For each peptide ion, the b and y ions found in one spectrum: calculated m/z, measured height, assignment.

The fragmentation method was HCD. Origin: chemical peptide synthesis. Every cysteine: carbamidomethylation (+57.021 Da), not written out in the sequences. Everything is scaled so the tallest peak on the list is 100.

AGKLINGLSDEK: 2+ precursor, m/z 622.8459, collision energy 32
370.245 100 [b_4]
875.447 95 [y_8]
762.363 70 [y_7]
988.531 66 [y_9]
147.113 54 [y_1]
276.155 49 [y_2]
648.320 41 [y_6]
478.214 30 [y_4]
483.329 26 [b_5]
257.161 21 [b_3]
591.298 18 [y_5]
391.182 18 [y_3]
558.817 16 [y_10++]
969.536 8 [b_10]

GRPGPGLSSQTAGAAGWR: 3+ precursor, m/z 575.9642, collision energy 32
617.315 100 [y_6]
688.353 63 [y_7]
789.400 55 [y_8]
1038.533 34 [b_11]
489.257 25 [y_4]
635.362 23 [b_7]
722.394 20 [b_8]
560.294 18 [y_5]
418.220 18 [y_3]
519.770 15 [b_11++]
175.119 14 [y_1]
214.130 14 [b_2]
361.701 13 [b_8++]
522.278 12 [b_6]
809.426 12 [b_9]
937.485 12 [b_10]
318.185 10 [b_7++]
555.289 9 [b_12++]
917.459 9 [y_9]
469.246 9 [b_10++]
1004.491 7 [y_10]
405.217 5 [b_9++]
368.204 4 [b_4]
756.881 4 [y_16++]
619.318 3 [b_14++]
1091.523 2 [y_11]
361.198 2 [y_2]
309.161 2 [y_6++]
395.204 2 [y_8++]
245.132 2 [y_4++]

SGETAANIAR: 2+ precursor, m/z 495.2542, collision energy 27
716.405 100 [y_7]
544.320 96 [y_5]
615.357 86 [y_6]
274.103 40 [b_3]
473.283 38 [y_4]
145.061 32 [b_2]
246.156 19 [y_2]
375.151 15 [b_4]
359.240 11 [y_3]
845.448 10 [y_8]
446.188 10 [b_5]
175.119 8 [y_1]
358.706 7 [y_7++]
902.469 4 [y_9]
517.225 3 [b_6]
423.227 3 [y_8++]
308.182 2 [y_6++]
744.352 2 [b_8]
272.664 1 [y_5++]
631.268 1 [b_7]
451.738 1 [y_9++]
815.389 1 [b_9]

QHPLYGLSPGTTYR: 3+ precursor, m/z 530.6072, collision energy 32
694.352 100 [y_6]
347.680 80 [y_6++]
597.299 59 [y_5]
696.346 34 [b_6]
781.384 19 [y_7]
809.430 18 [b_7]
540.278 16 [y_4]
266.125 11 [b_2]
391.196 8 [y_7++]
439.230 8 [y_3]
348.677 7 [b_6++]
896.462 6 [b_8]
175.119 6 [y_1]
639.325 4 [b_5]
220.119 4 [y_3++]
476.262 4 [b_4]
338.182 3 [y_2]
363.178 2 [b_3]
405.219 2 [b_7++]
448.735 1 [b_8++]
614.322 1 [y_11++]
951.489 1 [y_9]
1114.553 1 [y_10]
894.468 1 [y_8]
662.848 1 [y_12++]
270.642 1 [y_4++]
320.166 1 [b_5++]